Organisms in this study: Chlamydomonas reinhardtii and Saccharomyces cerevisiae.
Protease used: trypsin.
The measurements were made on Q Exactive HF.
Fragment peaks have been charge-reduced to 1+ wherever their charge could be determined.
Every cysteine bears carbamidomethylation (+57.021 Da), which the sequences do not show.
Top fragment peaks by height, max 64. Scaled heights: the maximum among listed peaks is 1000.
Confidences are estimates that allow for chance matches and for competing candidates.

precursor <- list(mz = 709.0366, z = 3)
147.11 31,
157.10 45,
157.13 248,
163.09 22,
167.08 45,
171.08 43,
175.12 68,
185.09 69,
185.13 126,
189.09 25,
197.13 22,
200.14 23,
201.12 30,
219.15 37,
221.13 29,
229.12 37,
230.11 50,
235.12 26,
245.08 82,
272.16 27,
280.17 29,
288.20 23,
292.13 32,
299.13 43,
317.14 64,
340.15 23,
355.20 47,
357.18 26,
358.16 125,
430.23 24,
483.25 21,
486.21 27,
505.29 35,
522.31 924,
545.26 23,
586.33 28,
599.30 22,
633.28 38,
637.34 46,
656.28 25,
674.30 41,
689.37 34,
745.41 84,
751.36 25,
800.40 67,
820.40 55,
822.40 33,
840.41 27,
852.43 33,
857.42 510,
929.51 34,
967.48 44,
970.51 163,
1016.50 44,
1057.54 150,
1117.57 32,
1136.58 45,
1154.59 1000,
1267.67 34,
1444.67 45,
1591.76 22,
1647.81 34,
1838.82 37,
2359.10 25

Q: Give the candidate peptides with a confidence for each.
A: AISTQLDEIPSIGYDPHLR, probability 99%

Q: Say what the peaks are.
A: y10 (1154.59), y4 (522.31), y7 (857.42), a2 (157.13), y8 (970.51), y9 (1057.54), b2 (185.13), internal LDE (358.16), internal DE (245.08), internal PS (185.09), y1 (175.12), y6 (800.40), internal STQ (317.14), internal TQ (230.11), b4-H2O (355.20), y5 (637.34), internal PS-H2O (167.08), internal PS-CO (157.10), y10-H2O (1136.58), b18-NH3²⁺ (967.48), internal ST-H2O (171.08), internal STQ-H2O (299.13), internal LD (229.12), y4-NH3 (505.29), y11 (1267.67), internal IS (201.12), b3 (272.16), b8-H2O (840.41), internal QLD (357.18), internal PH (235.12), internal ST (189.09), internal ISTQ (430.23), internal LDE-H2O (340.15), y2 (288.20), b5-H2O (483.25)

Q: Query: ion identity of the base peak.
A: Peak at m/z 1154.59, assigned y10: the last 10 residues (PSIGYDPHLR), charge 1+.

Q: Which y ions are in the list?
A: y1, y2, y4, y5, y6, y7, y8, y9, y10 and y11.